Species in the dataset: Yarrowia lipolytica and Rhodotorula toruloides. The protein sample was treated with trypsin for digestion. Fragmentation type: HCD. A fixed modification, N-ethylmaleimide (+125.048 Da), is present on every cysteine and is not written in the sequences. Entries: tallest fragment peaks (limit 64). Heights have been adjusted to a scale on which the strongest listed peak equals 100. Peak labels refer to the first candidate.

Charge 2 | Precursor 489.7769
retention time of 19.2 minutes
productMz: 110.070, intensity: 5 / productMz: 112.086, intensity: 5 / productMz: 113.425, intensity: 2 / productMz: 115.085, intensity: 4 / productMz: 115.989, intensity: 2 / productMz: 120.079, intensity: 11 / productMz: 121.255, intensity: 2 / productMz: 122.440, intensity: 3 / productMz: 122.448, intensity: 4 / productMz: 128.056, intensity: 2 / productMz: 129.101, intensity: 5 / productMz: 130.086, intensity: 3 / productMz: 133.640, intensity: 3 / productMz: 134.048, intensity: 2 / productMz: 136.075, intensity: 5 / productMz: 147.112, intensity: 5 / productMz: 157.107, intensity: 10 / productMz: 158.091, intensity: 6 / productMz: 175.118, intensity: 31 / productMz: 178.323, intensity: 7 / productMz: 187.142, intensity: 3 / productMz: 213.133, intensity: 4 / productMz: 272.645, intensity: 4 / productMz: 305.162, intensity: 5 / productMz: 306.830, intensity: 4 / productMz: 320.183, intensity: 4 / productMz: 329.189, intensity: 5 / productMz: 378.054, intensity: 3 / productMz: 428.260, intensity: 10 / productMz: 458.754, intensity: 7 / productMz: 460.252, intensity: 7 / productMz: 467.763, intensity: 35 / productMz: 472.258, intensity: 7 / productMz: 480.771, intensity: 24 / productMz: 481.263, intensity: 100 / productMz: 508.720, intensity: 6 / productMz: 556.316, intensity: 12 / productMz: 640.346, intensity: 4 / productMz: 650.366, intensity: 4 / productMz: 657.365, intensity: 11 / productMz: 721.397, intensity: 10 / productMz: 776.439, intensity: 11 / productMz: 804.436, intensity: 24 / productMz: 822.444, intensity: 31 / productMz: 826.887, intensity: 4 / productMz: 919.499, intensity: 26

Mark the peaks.
112.086: R-NH3 immonium; 120.079: F immonium; 157.107: y_1-H2O; 158.091: y_1-NH3; 175.118: y_1; 305.162: y_2-NH3; 320.183: b_6-H2O++; 329.189: b_3; 428.260: b_4; 480.771: precursor-H2O++; 481.263: precursor-NH3++; 556.316: b_5; 640.346: b_6-NH3; 650.366: y_5; 657.365: b_6; 721.397: y_6; 776.439: a_7; 804.436: b_7; 822.444: y_7

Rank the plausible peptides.
RTAVQTFR, 99%

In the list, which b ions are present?
b3, b4, b5, b6 and b7.